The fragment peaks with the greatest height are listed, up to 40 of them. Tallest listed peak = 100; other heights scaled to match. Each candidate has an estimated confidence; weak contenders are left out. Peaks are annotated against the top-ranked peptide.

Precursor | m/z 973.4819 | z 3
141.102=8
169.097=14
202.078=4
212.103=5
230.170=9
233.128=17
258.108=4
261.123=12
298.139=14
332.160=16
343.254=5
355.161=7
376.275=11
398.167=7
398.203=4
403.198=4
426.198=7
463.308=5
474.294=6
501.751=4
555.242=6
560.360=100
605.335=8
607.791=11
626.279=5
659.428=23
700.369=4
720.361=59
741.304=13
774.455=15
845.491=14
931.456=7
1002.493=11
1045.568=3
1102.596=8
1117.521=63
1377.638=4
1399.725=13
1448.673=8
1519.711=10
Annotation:
560.36	y3
1117.52	b8
720.36	b4
659.43	y4
233.13	PY-CO internal
332.16	PYA internal
774.46	y5
845.49	y6
298.14	PAE internal
169.10	AP internal
1399.73	y12
261.12	PY internal
1002.49	b7
376.28	y1
1519.71	b12
230.17	intact tag
1102.60	y9
605.34	b3
1448.67	b11
141.10	AP-CO internal
398.17	DPNA internal
426.20	PAEGA internal
355.16	PAEG internal
931.46	b6
555.24	PAEGAE internal
474.29	b2
463.31	y2
343.25	b1
212.10	PN internal
1377.64	b10
403.20	PYAA internal
258.11	AEG internal
700.37	y12^2+
1045.57	y8
Sequence: (tmt)-LMMDPNADPYAAPAEGAEADVPSK(tmt) (99%)
Elemental formula: C121[13C]8H202N28[15N]2O42S2
Calculated mass: 2917.4243 Da
Share of listed intensity explained: 93%
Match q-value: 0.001
Measured neutral mass: 2917.424 Da

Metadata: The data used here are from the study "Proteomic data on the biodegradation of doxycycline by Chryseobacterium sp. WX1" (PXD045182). The analysed material came from Chryseobacterium sp. P567. Conditions of this sample: strain: WX1; material: cells; time: 24 h; medium: doxycycline degradation medium. Cleavage enzyme: trypsin. The fragmentation method was HCD, and the measurements were made on Orbitrap Exploris 480.